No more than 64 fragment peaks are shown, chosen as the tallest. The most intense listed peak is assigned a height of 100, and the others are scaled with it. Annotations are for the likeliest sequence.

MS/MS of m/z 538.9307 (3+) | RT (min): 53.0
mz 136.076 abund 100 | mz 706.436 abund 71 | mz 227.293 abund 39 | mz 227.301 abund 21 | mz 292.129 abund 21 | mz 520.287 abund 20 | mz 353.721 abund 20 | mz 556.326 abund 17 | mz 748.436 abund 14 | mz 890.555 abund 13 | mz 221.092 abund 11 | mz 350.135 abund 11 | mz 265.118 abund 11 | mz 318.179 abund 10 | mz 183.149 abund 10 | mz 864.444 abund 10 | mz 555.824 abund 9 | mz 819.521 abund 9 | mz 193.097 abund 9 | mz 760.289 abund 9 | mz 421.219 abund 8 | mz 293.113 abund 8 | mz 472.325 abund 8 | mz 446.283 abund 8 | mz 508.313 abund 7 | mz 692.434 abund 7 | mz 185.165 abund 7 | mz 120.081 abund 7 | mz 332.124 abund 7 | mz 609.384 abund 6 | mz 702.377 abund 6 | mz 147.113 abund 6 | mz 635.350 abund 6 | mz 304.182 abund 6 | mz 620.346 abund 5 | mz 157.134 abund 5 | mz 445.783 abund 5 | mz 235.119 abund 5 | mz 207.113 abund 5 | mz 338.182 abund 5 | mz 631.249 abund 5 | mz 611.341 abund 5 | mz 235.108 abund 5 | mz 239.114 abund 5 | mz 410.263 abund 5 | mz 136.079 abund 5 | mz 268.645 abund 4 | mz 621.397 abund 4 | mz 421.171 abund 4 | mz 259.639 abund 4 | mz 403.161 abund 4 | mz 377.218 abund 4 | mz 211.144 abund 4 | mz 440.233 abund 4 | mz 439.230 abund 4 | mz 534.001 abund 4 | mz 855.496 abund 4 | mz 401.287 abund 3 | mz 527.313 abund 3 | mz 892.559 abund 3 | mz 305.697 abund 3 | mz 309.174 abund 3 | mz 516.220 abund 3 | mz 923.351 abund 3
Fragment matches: 147.113 -> y1 +K, 508.313 -> y4 +FLT, 621.397 -> y5 +I, 692.434 -> y6 +A, 855.496 -> y7 +Y, 239.114 -> b2 +HT, 516.220 -> b4 +NY, 631.249 -> b5 +D, 760.289 -> b6 +E, 923.351 -> b7 +Y, 120.081 -> immonium F, 136.076 -> immonium Y
Candidate sequences:
- HTNYDEYAIFLTK (very likely)
PTMs: none
Formula: C75H107N17O23
Error: -1.4 ppm
Matched intensity: 24%
Cleavages seen: 8 of 12
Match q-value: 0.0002
Protein's organism: Homo sapiens

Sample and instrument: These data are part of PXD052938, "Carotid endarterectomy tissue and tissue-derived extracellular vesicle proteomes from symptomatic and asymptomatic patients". Sample organism: Homo sapiens. Digestion of the proteins employed trypsin. Instrument: Orbitrap Exploris 480; fragmentation: HCD.